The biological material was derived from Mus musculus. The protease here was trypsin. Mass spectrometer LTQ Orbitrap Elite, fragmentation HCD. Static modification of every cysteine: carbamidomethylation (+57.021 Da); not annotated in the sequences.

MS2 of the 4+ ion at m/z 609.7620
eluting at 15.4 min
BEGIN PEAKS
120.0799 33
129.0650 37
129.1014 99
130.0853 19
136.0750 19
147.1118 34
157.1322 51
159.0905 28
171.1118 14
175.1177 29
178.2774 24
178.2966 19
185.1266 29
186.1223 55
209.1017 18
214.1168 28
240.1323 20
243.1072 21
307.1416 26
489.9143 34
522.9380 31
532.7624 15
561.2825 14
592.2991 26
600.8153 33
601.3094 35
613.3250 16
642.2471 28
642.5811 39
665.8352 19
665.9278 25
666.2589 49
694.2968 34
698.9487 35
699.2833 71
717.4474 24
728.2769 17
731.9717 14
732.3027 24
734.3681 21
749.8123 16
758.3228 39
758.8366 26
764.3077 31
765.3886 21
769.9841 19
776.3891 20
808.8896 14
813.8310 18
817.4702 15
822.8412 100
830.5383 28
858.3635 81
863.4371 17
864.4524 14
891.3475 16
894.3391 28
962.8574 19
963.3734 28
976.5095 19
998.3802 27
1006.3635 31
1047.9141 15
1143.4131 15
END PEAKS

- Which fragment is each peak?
  147.1118 y1
307.1416 y2
728.2769 y5
891.3475 y6
1006.3635 y7
1143.4131 y8
894.3391 y13^2
962.8574 y14^2
642.2471 y14^3
998.3802 y15^2
665.9278 y15^3
1047.9141 y16^2
698.9487 y16^3
731.9717 y17^3
769.9841 y18^3
129.0650 b2
243.1072 b3
129.1014 y1-18
130.0853 y1-17
120.0799 Imm-F
136.0750 Imm-Y
159.0905 Imm-W
642.5811 y14^3 13C
666.2589 y15^3 13C
699.2833 y16^3 13C
732.3027 y17^3 13C

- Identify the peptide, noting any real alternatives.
  GANVVAHEQNSWHDYCFNCK, very strong, 99%

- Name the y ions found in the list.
  y1, y2, y5, y6, y7, y8, y13, y14, y15, y16, y17 and y18.

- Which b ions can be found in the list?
  b2 and b3.

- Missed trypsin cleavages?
  Zero.

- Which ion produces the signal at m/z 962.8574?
  Peak at m/z 962.8574, assigned y14^2: the last 14 residues (HEQNSWHDYCFNCK), charge 2+.